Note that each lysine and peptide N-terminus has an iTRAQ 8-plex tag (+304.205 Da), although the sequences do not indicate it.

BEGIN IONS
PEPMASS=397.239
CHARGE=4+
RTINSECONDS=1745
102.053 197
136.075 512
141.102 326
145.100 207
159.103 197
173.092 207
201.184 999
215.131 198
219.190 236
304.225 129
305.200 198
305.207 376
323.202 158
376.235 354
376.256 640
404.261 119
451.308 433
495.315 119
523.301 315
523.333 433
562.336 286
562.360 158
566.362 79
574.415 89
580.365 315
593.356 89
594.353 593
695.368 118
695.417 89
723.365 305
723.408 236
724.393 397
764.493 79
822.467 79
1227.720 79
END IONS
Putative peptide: AFAEVAIEK
Match probability: 0.99
Could also be: n/a
Modifications: only the fixed ones; Bonds covered: 7 of 8; Protein's organism: Thermococcus eurythermalis; Observed mass: 1584.927 Da; Stretches of unproven order: A6-I7
Assigned peaks: immonium E at 102.053 | b1 at 376.256 | y1 at 451.308 | a2 at 495.315 | y7-H2O^2 at 523.301 | b2 at 523.333 | y2-H2O at 562.360 | a3 at 566.362 | y2 at 580.365 | b3 at 594.353 | a4 at 695.417 | b4 at 723.408 | y4 at 764.493 | b5 at 822.467

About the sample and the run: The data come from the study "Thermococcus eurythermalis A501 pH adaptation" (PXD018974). The sample was prepared from Thermococcus eurythermalis. Cells lysed in urea/thiourea/CHAPS buffer, reduced, alkylated and acetone-precipitated; trypsin digest; 8-plex iTRAQ labelling; SCX fractionation into 20 fractions; nano-LC C18 reversed-phase, TripleTOF 5600, IDA positive mode. Recorded for this sample: strain: A501; material: cells; medium: Thermococcales rich medium; time: mid-exponential phase; mixed conditions: pH 4, pH 7 (control), pH 9; genome: CP008887-CP008888. For digestion, trypsin was used. Analysis was carried out on TripleTOF 5600.